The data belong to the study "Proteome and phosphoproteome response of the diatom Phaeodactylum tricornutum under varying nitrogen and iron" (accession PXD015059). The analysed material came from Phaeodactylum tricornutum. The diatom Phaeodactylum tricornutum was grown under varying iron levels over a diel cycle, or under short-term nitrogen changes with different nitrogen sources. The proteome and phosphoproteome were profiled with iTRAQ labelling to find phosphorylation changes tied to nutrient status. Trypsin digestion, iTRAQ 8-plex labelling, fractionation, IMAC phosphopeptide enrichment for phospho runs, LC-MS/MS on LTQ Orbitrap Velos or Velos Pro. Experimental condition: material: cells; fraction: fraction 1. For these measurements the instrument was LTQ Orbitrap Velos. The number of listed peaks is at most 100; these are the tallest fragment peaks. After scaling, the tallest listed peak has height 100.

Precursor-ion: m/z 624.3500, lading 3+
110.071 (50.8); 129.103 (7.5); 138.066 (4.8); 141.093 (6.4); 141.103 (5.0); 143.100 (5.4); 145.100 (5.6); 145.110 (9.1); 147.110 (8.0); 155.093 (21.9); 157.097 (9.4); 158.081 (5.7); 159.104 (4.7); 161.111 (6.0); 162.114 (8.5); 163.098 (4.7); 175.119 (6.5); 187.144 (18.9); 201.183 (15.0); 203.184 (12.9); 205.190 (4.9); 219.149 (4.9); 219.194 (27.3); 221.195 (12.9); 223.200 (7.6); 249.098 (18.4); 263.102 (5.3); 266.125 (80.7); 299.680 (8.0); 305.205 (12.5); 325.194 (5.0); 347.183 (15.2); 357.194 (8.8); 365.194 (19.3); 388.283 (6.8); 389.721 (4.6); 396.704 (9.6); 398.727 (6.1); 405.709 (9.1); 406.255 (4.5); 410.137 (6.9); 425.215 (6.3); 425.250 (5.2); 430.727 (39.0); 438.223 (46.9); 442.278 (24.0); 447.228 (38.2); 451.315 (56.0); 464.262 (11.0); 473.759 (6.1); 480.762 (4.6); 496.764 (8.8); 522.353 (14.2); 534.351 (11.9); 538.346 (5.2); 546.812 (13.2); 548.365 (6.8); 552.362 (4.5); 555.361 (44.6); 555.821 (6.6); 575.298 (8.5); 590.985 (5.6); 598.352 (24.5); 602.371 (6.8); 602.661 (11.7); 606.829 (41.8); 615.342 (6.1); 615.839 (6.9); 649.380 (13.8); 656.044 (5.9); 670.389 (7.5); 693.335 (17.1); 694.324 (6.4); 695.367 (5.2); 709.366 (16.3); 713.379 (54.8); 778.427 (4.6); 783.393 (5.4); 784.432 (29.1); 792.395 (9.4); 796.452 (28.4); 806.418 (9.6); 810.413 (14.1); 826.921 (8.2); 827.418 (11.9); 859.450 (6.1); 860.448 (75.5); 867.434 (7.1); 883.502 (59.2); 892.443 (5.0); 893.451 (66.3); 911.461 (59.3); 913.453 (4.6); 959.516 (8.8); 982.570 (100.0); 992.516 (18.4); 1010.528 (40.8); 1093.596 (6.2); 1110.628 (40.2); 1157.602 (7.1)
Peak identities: 982.570 y(5)+; 451.315 y(1)+; 713.379 y(3)+; 110.071 imm. H; 1110.628 y(6)+; 598.352 y(2)+; 649.380 y(3)-CH4SO+; 546.812 y(6)-H2O++; 534.351 y(2)-CH4SO+; 357.194 y(3)++; 299.680 y(2)++; 615.839 y(7)-NH3++; 555.821 y(6)++; 1093.596 y(6)-NH3+; 615.342 y(7)-H2O++; 695.367 y(3)-H2O+; 325.194 y(3)-CH4SO++
Rank 1: (itraq8)-RYHQLRDM(ox)K(itraq8)
Est. probability: 95%
Other candidates: none close
Modified residues: an iTRAQ 8-plex tag on the N-terminus, oxidation on M8 and an iTRAQ 8-plex tag on K9
Chemical formula: C67[13C]14H135N25[15N]2O21S
Precursor error: -9.4 ppm
Intensity explained: 24%
Precursor neutral mass: 1870.028 Da
Residues the ladder does not order: R1-H3, L5-R6